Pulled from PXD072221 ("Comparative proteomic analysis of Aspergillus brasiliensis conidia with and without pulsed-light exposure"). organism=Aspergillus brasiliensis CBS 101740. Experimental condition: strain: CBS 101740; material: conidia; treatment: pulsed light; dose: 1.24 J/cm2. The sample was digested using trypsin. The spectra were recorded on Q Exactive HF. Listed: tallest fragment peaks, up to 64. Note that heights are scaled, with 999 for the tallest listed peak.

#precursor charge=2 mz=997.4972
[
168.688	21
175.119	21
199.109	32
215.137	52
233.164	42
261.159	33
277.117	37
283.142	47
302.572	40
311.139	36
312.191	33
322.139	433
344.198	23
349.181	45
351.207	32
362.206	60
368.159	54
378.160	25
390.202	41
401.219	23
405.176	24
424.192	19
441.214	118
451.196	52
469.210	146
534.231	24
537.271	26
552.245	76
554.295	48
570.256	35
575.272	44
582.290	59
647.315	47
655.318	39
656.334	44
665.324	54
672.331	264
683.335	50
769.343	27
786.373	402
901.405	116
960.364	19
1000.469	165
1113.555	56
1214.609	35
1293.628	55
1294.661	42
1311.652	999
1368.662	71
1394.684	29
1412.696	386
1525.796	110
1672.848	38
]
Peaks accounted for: 175.119 = y1; 349.181 = y3; 575.272 = y5; 672.331 = y6; 786.373 = y7; 901.405 = y8; 1000.469 = y9; 1113.555 = y10; 1214.609 = y11; 1311.652 = y12; 656.334 = y12++; 1412.696 = y13; 1525.796 = y14; 1672.848 = y15; 322.139 = b3; 469.210 = b4; 582.290 = b5; 683.335 = b6; 769.343 = y7-NH3; 1293.628 = y12-H2O; 647.315 = y12-H2O++; 1394.684 = y13-H2O; 451.196 = b4-H2O; 665.324 = b6-H2O; 441.214 = a4; 554.295 = a5; 199.109 = internal TP; 215.137 = internal IT; 233.164 = internal FI-CO; 261.159 = internal FI; 283.142 = internal YF-CO; 311.139 = internal YF; 312.191 = internal ITP; 344.198 = internal FIT-H2O; 362.206 = internal FIT; 368.159 = internal GYF
Best match: TGYFITPTIVDNPPESSR
Confidence in the match: 0.99
Other possibilities: n/a
Formula: C89H136N22O30
Bond coverage: 13 of 17
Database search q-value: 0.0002
Source protein: aldehyde dehydrogenase (NAD(+)) (ASPBRDRAFT_50012, A0A1L9UZG1)
Organism: Aspergillus brasiliensis